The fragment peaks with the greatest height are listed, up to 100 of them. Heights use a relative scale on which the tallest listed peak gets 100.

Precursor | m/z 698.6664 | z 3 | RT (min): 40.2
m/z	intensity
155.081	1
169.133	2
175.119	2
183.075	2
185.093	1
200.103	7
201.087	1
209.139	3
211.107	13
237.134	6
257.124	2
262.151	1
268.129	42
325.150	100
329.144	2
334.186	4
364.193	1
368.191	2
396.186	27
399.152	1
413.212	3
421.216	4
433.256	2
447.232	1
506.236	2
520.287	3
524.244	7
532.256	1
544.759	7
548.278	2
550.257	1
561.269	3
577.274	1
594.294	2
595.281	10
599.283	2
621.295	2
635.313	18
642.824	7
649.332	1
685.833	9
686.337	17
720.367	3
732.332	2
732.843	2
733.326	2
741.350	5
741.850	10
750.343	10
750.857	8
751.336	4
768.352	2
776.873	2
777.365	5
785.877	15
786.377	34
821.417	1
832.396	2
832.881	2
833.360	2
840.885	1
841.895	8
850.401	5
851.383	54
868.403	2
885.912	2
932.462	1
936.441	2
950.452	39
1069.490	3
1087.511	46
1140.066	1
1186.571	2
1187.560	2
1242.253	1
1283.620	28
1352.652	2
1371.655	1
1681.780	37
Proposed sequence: LN[-17.0265]GGAQAESPVHVTDSTNASR (leaning, 70%)
Measured neutral mass: 2092.977 Da
Fragment assignments:
| m/z | ion |
|---|---|
| 175.12 | y1+ |
| 183.08 | AE-H2O internal |
| 185.09 | SP internal |
| 200.10 | AQ internal |
| 201.09 | AE internal |
| 209.14 | VH-CO internal |
| 211.11 | b2+ |
| 237.13 | VH internal |
| 257.12 | GAQ internal |
| 262.15 | y2+ |
| 268.13 | b3+ |
| 325.15 | b4+ |
| 329.14 | QAE internal |
| 334.19 | PVH internal |
| 368.19 | a5+ |
| 396.19 | b5+ |
| 421.22 | SPVH internal |
| 433.26 | PVHV internal |
| 447.23 | y4+ |
| 506.24 | b6-H2O+ |
| 524.24 | b6+ |
| 548.28 | y5+ |
| 577.27 | b7-H2O+ |
| 595.28 | b7+ |
| 635.31 | y6+ |
| 649.33 | PVHVTD internal |
| 685.83 | y13++ |
| 732.33 | y7-H2O+ |
| 741.35 | y14-H2O++ |
| 741.85 | y14-NH3++ |
| 750.34 | y7+ |
| 776.87 | y15-H2O++ |
| 777.37 | y15-NH3++ |
| 785.88 | y15++ |
| 851.38 | y8+ |
| 950.45 | y9+ |
| 1069.49 | y10-H2O+ |
| 1087.51 | y10+ |
| 1186.57 | y11+ |
| 1283.62 | y12+ |
| 1352.65 | y13-H2O+ |
| 1681.78 | y16-NH3+ |

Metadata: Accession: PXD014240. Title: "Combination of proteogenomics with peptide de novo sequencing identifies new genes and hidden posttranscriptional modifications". Organism of origin: Sordaria macrospora. Sample details: strain: R19027 (wild type); genotype: wild type; genome: PRJNA391581; material: mycelium; time: 7 days; medium: BMM liquid medium; method: trypsin digestion, pH 8. Proteins were digested with trypsin.